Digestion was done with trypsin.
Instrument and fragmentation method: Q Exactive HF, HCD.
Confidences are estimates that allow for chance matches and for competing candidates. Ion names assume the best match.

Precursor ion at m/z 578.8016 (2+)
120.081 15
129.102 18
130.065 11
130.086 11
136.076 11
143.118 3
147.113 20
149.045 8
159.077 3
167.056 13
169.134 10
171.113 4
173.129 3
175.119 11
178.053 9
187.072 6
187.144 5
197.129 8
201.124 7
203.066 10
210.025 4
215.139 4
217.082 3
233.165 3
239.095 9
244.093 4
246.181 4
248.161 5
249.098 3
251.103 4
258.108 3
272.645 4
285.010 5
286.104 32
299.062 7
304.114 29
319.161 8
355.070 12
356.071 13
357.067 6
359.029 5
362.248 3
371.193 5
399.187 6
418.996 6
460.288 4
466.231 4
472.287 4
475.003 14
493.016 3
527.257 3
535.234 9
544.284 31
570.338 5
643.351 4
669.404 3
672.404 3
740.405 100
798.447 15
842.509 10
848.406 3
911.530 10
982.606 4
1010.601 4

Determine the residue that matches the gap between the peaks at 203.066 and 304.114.
For a gap of 101.048, the match is threonine (T), with residue mass 101.048.

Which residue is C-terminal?
Arginine, i.e. R.

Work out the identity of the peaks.
| m/z | ion |
|---|---|
| 175.12 | y1 +R |
| 544.28 | y5 |
| 272.65 | y5++ |
| 643.35 | y6 +V |
| 740.41 | y7 +P |
| 203.07 | b2 +SD |
| 304.11 | b3 +T |
| 527.26 | y5-NH3 |
| 286.10 | b3-H2O |
| 399.19 | b4-H2O |

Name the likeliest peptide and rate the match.
SDTLPVPSGQR
Estimated confidence: 99%

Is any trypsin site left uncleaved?
None.

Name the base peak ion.
The peak at m/z 740.405 is y7: the last 7 residues (PVPSGQR), charge 1+.

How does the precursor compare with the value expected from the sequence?
The m/z should be 578.8015 in theory, so the error is +0.2 ppm.

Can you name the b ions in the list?
b2 and b3.